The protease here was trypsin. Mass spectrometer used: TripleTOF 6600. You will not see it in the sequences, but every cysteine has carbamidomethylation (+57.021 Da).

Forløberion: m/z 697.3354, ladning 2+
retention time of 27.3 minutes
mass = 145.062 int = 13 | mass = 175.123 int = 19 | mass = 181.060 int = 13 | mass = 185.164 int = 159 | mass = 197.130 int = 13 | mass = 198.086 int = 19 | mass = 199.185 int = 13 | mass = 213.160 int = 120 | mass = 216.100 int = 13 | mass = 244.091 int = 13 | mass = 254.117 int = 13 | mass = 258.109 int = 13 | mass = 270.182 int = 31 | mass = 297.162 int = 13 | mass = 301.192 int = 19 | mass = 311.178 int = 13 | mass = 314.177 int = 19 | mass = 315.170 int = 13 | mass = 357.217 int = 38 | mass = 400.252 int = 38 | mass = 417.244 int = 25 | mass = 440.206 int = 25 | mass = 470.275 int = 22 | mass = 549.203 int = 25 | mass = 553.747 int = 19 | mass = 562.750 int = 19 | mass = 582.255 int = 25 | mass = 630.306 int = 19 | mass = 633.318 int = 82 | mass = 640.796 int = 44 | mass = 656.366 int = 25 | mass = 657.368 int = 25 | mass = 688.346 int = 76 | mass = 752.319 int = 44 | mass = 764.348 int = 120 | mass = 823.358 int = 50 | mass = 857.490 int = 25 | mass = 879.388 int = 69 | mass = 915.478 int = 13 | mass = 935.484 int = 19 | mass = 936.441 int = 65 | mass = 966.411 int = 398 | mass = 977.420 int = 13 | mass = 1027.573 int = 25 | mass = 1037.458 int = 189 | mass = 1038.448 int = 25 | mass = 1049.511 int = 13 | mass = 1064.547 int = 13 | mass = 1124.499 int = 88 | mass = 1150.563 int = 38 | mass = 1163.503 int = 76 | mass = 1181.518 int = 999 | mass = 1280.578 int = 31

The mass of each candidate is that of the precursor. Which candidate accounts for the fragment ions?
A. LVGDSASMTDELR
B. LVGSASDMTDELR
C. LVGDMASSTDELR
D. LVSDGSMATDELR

It is B, LVGSASDMTDELR. Totals of matched b and y ions: 12 for A, 16 for B, 10 for C and 7 for D.

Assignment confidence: 0.99
Labelled peaks:
145.062  internal GS
185.164  a2
213.160  b2
270.182  b3
357.217  b4
417.244  y3
553.747  y10-H2O²⁺
562.750  y10²⁺
582.255  y11-H2O²⁺
630.306  b7
633.318  y5
640.796  y12²⁺
764.348  y6
879.388  y7
966.411  y8
977.420  b10
1037.458  y9
1124.499  y10
1163.503  y11-H2O
1181.518  y11
1280.578  y12